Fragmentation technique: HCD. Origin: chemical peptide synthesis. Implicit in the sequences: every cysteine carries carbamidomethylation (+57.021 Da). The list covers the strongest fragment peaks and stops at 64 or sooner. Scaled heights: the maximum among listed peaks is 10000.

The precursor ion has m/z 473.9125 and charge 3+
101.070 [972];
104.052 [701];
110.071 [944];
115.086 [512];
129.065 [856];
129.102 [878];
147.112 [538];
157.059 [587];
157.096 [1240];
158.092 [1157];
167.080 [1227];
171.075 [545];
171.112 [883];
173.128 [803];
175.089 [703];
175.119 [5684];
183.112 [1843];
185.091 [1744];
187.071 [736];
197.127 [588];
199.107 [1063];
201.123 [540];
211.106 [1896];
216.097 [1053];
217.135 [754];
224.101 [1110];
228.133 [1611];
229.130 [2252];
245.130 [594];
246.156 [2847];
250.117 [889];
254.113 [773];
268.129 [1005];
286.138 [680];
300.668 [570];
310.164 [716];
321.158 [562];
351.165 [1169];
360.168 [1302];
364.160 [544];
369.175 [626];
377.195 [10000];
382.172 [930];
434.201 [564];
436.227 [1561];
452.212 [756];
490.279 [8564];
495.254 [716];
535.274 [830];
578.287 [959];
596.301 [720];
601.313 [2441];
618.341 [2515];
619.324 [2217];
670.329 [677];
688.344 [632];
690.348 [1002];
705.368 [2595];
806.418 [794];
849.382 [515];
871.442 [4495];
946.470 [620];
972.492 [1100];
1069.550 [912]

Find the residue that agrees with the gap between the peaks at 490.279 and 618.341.
They sit 128.062 apart, and that matches glutamine (Q) (residue mass 128.059).

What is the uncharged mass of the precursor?
The neutral mass is 1418.716 Da, from (m/z − 1.00728) × 3.

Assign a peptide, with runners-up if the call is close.
LNSPTTTSQIMAR - very high, 99%

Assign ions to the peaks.
y1 (175.119); y2 (246.156); y3 (377.195); y4 (490.279); y5 (618.341); y6 (705.368); y7 (806.418); b2 (228.133); y1-NH3 (158.092); y2-NH3 (229.130); y3-NH3 (360.168); y5-NH3 (601.313); y6-NH3 (688.344); b2-NH3 (211.106); b5-H2O (495.254); b6-H2O (596.301); SP-CO internal (157.096); SP-H2O internal (167.080); PT-CO internal (171.112); SP internal (185.091); PT internal (199.107); SQ internal (216.097); IM-CO internal (217.135); IM internal (245.130); SPT-H2O internal (268.129); SPT internal (286.138); immonium Q (101.070); immonium M (104.052)

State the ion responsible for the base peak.
Ion: y3. m/z: 377.195. Corresponds to the last 3 residues (MAR), charge 1+.

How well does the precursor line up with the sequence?
The calculated value is m/z 473.9135, and the resulting error is -2.2 ppm.

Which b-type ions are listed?
b2.